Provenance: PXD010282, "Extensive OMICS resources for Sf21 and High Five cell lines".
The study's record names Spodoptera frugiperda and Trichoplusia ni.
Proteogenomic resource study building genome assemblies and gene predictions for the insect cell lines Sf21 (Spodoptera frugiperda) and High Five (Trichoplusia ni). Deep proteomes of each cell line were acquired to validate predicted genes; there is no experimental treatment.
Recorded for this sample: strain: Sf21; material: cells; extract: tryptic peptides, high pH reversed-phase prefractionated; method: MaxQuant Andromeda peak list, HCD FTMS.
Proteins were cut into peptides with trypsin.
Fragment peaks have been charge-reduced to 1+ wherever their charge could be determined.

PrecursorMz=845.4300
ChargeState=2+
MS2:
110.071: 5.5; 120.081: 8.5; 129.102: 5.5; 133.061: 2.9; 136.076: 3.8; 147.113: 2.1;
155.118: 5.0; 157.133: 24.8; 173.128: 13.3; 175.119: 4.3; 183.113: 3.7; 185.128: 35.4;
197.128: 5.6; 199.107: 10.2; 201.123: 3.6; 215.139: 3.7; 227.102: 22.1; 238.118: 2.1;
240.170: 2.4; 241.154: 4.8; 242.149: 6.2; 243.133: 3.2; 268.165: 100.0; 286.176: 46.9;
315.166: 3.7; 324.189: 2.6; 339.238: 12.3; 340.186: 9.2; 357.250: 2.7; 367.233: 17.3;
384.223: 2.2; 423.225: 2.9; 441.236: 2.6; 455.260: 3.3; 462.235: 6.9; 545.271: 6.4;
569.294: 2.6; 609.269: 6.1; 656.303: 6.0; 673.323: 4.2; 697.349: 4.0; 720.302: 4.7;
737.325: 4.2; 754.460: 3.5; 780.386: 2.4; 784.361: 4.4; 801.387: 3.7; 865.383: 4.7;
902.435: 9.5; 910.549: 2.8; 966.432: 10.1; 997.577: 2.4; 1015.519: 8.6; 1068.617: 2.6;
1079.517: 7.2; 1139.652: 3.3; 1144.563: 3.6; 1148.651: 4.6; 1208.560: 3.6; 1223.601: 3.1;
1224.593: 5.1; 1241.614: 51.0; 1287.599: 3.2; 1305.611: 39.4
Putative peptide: ALTVPELTQQM[Oxidation]FD[Dehydrated]AK, strong, 85%
Formula: C75H120N18O24S
Calculated monoisotopic mass: 1688.8444 Da
Precursor mass error: +0.6 ppm
Matched intensity: 80%
Bonds covered: 12 of 14
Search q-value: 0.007
Neutral mass: 1688.845 Da
Residues whose order the peaks leave open: A1-L2, D13-A14
Ion assignments:
120.081 F immonium
129.102 y1-18
147.113 y1
157.133 a2
185.128 b2
197.128 int VP
199.107 int PE-28
201.123 y2-17
215.139 int LT
227.102 int PE
243.133 int EL
268.165 b3-18
286.176 b3
315.166 y3
340.186 int PEL
367.233 b4-18
441.236 int PELT
462.235 y4
545.271 y5-64
569.294 int PELTQ
609.269 y5
697.349 int PELTQQ
720.302 y6-17
737.325 y6
801.387 y7-64
865.383 y7
902.435 y8-64
966.432 y8
1015.519 y9-64
1079.517 y9
1144.563 y10-64
1208.560 y10
1241.614 y11-64
1287.599 y11-18
1305.611 y11